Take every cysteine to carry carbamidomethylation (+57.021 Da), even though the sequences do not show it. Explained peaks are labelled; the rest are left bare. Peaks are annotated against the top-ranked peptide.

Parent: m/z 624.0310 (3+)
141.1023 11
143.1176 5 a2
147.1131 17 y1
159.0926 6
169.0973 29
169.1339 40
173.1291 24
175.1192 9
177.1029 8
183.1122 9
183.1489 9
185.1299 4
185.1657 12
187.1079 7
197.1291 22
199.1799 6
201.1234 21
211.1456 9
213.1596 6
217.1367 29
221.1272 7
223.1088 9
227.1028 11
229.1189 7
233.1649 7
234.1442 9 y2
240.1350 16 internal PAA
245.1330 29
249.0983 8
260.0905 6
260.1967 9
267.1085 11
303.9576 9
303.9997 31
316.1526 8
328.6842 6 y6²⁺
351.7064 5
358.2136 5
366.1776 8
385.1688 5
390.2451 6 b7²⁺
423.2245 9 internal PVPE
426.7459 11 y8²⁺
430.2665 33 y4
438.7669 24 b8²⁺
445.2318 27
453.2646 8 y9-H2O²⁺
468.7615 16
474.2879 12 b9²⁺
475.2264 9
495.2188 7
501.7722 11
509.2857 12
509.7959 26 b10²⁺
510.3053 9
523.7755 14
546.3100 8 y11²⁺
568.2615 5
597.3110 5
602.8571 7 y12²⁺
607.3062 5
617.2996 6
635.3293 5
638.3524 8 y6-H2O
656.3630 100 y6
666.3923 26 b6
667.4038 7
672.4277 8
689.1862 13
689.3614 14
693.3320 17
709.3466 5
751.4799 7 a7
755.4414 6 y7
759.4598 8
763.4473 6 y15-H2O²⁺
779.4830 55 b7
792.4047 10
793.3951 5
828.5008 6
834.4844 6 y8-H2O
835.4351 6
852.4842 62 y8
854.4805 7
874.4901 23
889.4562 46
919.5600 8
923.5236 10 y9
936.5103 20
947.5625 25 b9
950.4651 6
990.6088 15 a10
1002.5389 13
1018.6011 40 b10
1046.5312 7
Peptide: GLRPLELPAAPVPEPVSK
How sure: confident, 99%
Other candidates: -
Chemical formula: C86H144N22O24
Theoretical neutral mass: 1869.0724 Da
Error: -0.6 ppm
Bonds covered: 10 of 17
Organism: Bos taurus
Neutral mass: 1869.071 Da
Order taken from the database: G1-E6, P13-E14, P15-V16

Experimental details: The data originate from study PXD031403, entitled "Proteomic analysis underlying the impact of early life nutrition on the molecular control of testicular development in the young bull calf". The sample was obtained from Bos taurus. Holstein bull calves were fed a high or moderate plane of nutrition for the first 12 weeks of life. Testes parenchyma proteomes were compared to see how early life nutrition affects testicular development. Conditions of this sample: material: testes parenchyma. The proteins were cleaved with trypsin. Measured on Q Exactive (HCD).